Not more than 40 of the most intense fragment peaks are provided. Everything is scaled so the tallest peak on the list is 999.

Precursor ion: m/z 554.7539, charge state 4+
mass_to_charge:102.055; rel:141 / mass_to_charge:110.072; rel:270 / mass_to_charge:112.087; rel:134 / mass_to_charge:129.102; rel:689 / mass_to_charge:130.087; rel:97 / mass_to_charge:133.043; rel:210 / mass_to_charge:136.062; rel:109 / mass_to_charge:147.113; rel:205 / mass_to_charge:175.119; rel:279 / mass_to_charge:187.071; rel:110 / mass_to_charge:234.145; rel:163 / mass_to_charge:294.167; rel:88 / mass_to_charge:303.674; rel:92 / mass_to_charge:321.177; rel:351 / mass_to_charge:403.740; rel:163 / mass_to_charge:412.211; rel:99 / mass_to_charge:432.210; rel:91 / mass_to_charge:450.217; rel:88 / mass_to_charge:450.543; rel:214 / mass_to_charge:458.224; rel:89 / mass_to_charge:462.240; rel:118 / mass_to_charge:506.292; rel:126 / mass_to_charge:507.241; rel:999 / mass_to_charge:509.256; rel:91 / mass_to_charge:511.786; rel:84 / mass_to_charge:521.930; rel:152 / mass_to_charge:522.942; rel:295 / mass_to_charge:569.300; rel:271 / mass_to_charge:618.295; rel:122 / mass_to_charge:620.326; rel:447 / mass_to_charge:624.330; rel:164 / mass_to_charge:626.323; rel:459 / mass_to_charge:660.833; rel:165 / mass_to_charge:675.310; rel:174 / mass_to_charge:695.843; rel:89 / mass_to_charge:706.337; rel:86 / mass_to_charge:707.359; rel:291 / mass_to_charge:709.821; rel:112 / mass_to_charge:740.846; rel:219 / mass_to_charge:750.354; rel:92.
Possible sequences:
1. RLHKRDS[+79.9663]FDNC[+57.0215]SLGESSK (99%)
Modifications: phosphorylation on S7 and carbamidomethylation on C11
Elemental formula: C87H143N30O34PS
Calculated monoisotopic mass: 2214.9841 Da
Error: +1.1 ppm
Bond coverage: 10 of 17
Protein match: Telomere-associated protein RIF1 (RIF1, Q5UIP0)
Organism: Homo sapiens
Observed mass: 2214.986 Da
Ion assignments: imm E = 102.055; imm H = 110.072; imm R-NH3 = 112.087; y1-H2O = 129.102; y1-NH3 = 130.087; imm C(cam) = 133.043; y1 = 147.113; internal GE = 187.071; y2 = 234.145; y3 = 321.177; b6(2+) = 403.740; y4-H2O = 432.210; y4 = 450.217; b10(3+) = 450.543; y5 = 507.241; b8-H3PO4(2+) = 511.786; b9-H3PO4(2+) = 569.300; b9(2+) = 618.295; y6 = 620.326; b10-H3PO4(2+) = 626.323; b10(2+) = 675.310; b11-H3PO4(2+) = 706.337; y7 = 707.359

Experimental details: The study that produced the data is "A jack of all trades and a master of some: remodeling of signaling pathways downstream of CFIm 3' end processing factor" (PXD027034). The sample is from Homo sapiens. For these measurements the instrument was Q Exactive HF.